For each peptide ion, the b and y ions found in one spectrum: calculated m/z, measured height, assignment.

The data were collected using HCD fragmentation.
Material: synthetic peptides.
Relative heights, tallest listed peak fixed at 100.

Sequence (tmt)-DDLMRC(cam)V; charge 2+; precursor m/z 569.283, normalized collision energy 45
118.086;3 <y1>
278.117;17 <y2>
345.197;19 <b1>
430.729;8 <b5^2>
434.218;4 <y3>
460.224;100 <b2>
510.744;1 <b6^2>
565.258;4 <y4>
573.308;52 <b3>
678.343;19 <y5>
704.349;15 <b4>
793.370;11 <y6>

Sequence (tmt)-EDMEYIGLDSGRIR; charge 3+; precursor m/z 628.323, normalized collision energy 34
175.119;23 <y1>
251.166;1 <y4^2>
288.203;4 <y2>
294.682;100 <y5^2>
352.196;5 <y6^2>
359.213;5 <b1>
408.738;5 <y7^2>
437.249;11 <y8^2>
474.240;18 <b2>
493.791;7 <y9^2>
501.326;2 <y4>
575.322;17 <y10^2>
588.358;12 <y5>
605.280;13 <b3>
639.844;2 <y11^2>
703.385;8 <y6>
705.364;14 <y12^2>
734.323;47 <b4>
762.877;4 <y13^2>
798.382;10 <b12^2>
816.469;2 <y7>
854.924;3 <b13^2>
873.490;11 <y8>
897.386;29 <b5>
986.574;1 <y9>
1010.470;3 <b6>
1067.492;6 <b7>
1295.603;4 <b9>

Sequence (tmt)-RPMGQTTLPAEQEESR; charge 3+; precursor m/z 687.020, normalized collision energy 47
175.119;61 <y1>
193.639;5 <b1^2>
262.151;100 <y2>
307.686;4 <b3^2>
336.197;18 <b4^2>
386.271;30 <b1>
391.194;35 <y3>
400.226;41 <b5^2>
450.750;33 <b6^2>
473.217;4 <y8^2>
501.274;47 <b7^2>
520.236;16 <y4>
557.816;21 <b8^2>
606.342;4 <b9^2>
614.365;5 <b3>
641.861;7 <b10^2>
648.295;38 <y5>
671.386;23 <b4>
706.382;4 <b11^2>
777.337;26 <y6>
799.445;14 <b5>
848.374;47 <y7>
900.492;7 <b6>
945.427;80 <y8>
1001.540;10 <b7>
1058.511;7 <y9>
1114.624;5 <b8>

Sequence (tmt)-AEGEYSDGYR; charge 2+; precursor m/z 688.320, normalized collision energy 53
175.119;100 <y1>
301.207;35 <b1>
338.182;5 <y2>
395.204;80 <y3>
430.250;27 <b2>
487.271;25 <b3>
510.231;2 <y4>
597.263;2 <y5>
616.314;39 <b4>
760.326;2 <y6>
779.377;4 <b5>
981.436;2 <b7>

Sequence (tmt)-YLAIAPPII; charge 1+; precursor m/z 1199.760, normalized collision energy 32
245.186;1 <y2>
342.239;9 <y3>
393.234;19 <b1>
439.292;61 <y4>
506.318;30 <b2>
510.329;1 <y5>
577.355;93 <b3>
690.439;94 <b4>
761.476;100 <b5>
858.529;2 <b6>
1068.666;1 <b8>

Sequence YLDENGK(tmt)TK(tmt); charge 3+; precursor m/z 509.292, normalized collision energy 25
277.155;12 <b2>
376.276;6 <y1>
392.182;5 <b3>
417.794;3 <y3^2>
446.305;17 <y4^2>
477.323;6 <y2>
503.326;18 <y5^2>
521.224;1 <b4>
525.277;2 <b7^2>
567.848;16 <y6^2>
625.361;100 <y7^2>
635.267;1 <b5>
681.903;11 <y8^2>

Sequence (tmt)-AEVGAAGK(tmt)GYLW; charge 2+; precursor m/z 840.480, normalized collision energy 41
205.097;3 <y1>
301.207;42 <b1>
318.181;2 <y2>
430.250;100 <b2>
529.318;27 <b3>
571.850;12 <b8^2>
586.340;43 <b4>
600.361;19 <b9^2>
657.377;36 <b5>
681.893;13 <b10^2>
728.414;21 <b6>
738.435;4 <b11^2>
785.435;11 <b7>
895.524;4 <y5>
952.545;9 <y6>
1023.582;6 <y7>
1094.620;2 <y8>
1151.641;7 <y9>
1250.709;2 <y10>
1379.752;2 <y11>

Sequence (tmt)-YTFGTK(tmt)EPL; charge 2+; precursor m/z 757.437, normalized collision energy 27
229.155;6 <y2>
393.234;18 <b1>
494.281;9 <b2>
578.842;13 <b6^2>
641.350;7 <b3>
643.363;100 <b7^2>
691.890;8 <b8^2>
698.371;2 <b4>
715.455;4 <y4>
799.419;3 <b5>
816.503;2 <y5>
873.524;6 <y6>
1020.593;5 <y7>
1121.640;9 <y8>
1285.719;3 <b7>

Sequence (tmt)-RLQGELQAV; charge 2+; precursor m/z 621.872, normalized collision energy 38
118.086;11 <y1>
189.123;13 <y2>
317.182;3 <y3>
342.721;2 <b4^2>
386.271;5 <b1>
407.243;51 <b5^2>
463.785;23 <b6^2>
499.355;2 <b2>
527.814;100 <b7^2>
563.333;20 <b8^2>
627.414;3 <b3>
684.435;2 <b4>
813.478;24 <b5>
926.562;12 <b6>
1054.621;8 <b7>
1125.658;1 <b8>

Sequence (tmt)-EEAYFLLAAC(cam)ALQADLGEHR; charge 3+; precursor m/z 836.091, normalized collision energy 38
175.119;17 <y1>
312.178;26 <y2>
359.213;3 <b1>
441.220;3 <y3>
488.255;4 <b2>
498.242;13 <y4>
559.292;15 <b3>
611.326;42 <y5>
722.356;57 <b4>
726.353;16 <y6>
797.390;29 <y7>
869.424;100 <b5>
925.449;33 <y8>
982.508;91 <b6>
1038.533;23 <y9>
1095.592;16 <b7>
1109.570;14 <y10>
1166.630;10 <b8>
1237.667;4 <b9>
1269.600;13 <y11>
1340.638;10 <y12>
1411.675;6 <y13>

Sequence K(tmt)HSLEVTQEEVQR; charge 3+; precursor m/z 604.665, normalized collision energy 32
175.119;12 <y1>
248.166;45 <b2^2>
291.682;88 <b3^2>
303.178;7 <y2>
348.224;18 <b4^2>
402.246;6 <y3>
412.745;100 <b5^2>
462.279;37 <b6^2>
495.324;30 <b2>
512.803;11 <b7^2>
531.289;15 <y4>
576.832;6 <b8^2>
641.354;8 <b9^2>
660.331;29 <y5>
705.875;6 <b10^2>
788.390;28 <y6>
824.483;9 <b5>
889.437;80 <y7>
988.506;38 <y8>
1117.548;44 <y9>
1230.632;13 <y10>
1317.664;10 <y11>

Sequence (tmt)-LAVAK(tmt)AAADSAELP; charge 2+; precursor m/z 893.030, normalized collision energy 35
116.071;8 <y1>
229.155;5 <y2>
343.254;12 <b1>
414.291;10 <b2>
513.360;8 <b3>
542.368;9 <b7^2>
577.887;6 <b8^2>
584.397;4 <b4>
635.400;49 <b9^2>
678.916;22 <b10^2>
714.435;29 <b11^2>
778.956;100 <b12^2>
835.498;21 <b13^2>
941.655;3 <b5>
1083.729;2 <b7>
1269.793;2 <b9>
1556.905;3 <b12>